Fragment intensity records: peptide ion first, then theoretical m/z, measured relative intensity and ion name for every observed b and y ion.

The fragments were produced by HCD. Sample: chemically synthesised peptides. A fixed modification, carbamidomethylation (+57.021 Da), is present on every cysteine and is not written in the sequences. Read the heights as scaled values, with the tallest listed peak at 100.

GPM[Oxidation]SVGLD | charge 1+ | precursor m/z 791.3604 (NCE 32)
155.081 50 b2
302.117 100 b3
389.149 89 b4
488.217 85 b5
658.323 30 b7

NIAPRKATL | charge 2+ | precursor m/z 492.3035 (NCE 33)
132.102 7 y1
228.134 30 b2
233.150 6 y2
299.171 9 b3
343.221 5 y6 2+
378.740 21 y7 2+
426.756 2 b8 2+
432.282 1 y4
435.282 6 y8 2+
588.383 3 y5
680.420 3 b6
685.436 61 y6
751.457 4 b7
756.473 100 y7
869.557 9 y8

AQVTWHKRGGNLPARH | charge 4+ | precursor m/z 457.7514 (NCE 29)
156.077 4 y1
200.103 42 b2
240.638 20 y4 2+
299.171 3 b3
312.178 1 y2
383.215 13 y3
400.219 1 b4
411.222 2 y8 2+
414.902 16 y11 3+
476.929 22 y12 3+
480.268 54 y4
489.273 7 y9 2+
510.611 53 y13 3+
543.634 100 y14 3+
553.320 24 y10 2+
558.310 3 b15 3+
586.320 8 y15 3+
593.352 2 y5
618.323 14 b11 2+
621.850 31 y11 2+
674.865 3 b12 2+
714.890 16 y12 2+
764.416 1 y7
765.413 11 y13 2+

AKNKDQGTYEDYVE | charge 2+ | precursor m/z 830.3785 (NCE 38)
148.060 95 y1
200.139 70 b2
247.129 100 y2
314.182 35 b3
422.220 5 b8 2+
442.277 25 b4
503.751 10 b9 2+
557.304 40 b5
568.273 15 b10 2+
625.786 65 b11 2+
685.363 25 b6
742.384 15 b7
843.432 30 b8
1006.495 20 b9
1135.538 10 b10
1250.565 45 b11
1413.628 10 b12

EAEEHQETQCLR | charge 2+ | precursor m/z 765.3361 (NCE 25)
175.119 23 y1
201.087 4 b2
288.203 5 y2
330.130 9 b3
448.234 18 y3
459.172 8 b4
536.254 100 y8 2+
576.292 17 y4
596.231 55 b5
600.775 65 y9 2+
665.296 54 y10 2+
677.340 45 y5
700.815 58 y11 2+
724.290 36 b6
806.383 69 y6
853.332 30 b7
934.441 99 y7
954.380 12 b8
1071.500 42 y8
1082.438 9 b9
1200.543 13 y9
1242.469 4 b10
1329.585 7 y10
1355.553 16 b11